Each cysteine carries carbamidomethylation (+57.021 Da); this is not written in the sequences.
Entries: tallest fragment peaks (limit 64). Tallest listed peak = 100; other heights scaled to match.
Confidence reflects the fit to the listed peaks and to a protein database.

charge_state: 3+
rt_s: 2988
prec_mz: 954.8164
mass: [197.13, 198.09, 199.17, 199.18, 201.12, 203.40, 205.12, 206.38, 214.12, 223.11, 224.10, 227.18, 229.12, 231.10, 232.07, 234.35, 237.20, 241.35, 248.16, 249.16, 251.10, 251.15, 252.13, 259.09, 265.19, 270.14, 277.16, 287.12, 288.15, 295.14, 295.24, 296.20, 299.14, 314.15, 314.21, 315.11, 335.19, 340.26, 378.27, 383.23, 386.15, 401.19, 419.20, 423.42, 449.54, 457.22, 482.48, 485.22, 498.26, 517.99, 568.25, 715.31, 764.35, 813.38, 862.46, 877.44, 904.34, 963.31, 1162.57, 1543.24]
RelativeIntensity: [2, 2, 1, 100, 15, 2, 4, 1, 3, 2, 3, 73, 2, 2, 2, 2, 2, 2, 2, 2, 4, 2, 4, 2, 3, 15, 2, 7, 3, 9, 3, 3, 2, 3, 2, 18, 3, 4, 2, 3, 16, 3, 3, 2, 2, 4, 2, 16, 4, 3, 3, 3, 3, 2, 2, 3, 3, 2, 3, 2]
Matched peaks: 248.16 y2 +TK | 335.19 y3 +S | 498.26 y4 +Y | 314.15 y5++ +E | 764.35 y6 +H | 877.44 y7 +L | 1162.57 y10 +EGV | 227.18 b2 +IL | 340.26 b3 +L | 199.18 a2 | 201.12 int LS | 223.11 int YS-CO | 229.12 int EV | 231.10 int TE | 232.07 int CA | 251.10 int YS | 251.15 int LH | 270.14 int LSS-H2O | 288.15 int LSS | 296.20 int LLS-H2O | 314.21 int LLS | 315.11 int PGC | 386.15 int PGCA | 419.20 int LSSM | 485.22 int PGCAV
Best hit: ILLSSMPGCAVTEVEIEGVLHEYSTK
Certainty: 0.90
Elemental formula: C125H204N30O42S2 | Monoisotopic mass: 2861.4191 Da | Precursor error: +2.9 ppm | Explained intensity: 75% | From protein: DNA-directed RNA polymerase subunit alpha (rpoA, A0A191W6H6) | Protein's organism: Vibrio anguillarum | Order not fixed by the main ion series: S4-I16, E17-V19, T25-K26

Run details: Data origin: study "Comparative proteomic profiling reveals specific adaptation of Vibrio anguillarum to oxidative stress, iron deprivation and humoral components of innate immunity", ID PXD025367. The sample was taken from Vibrio anguillarum. The digestion used trypsin. Fragmentation: HCD; instrument: Q Exactive.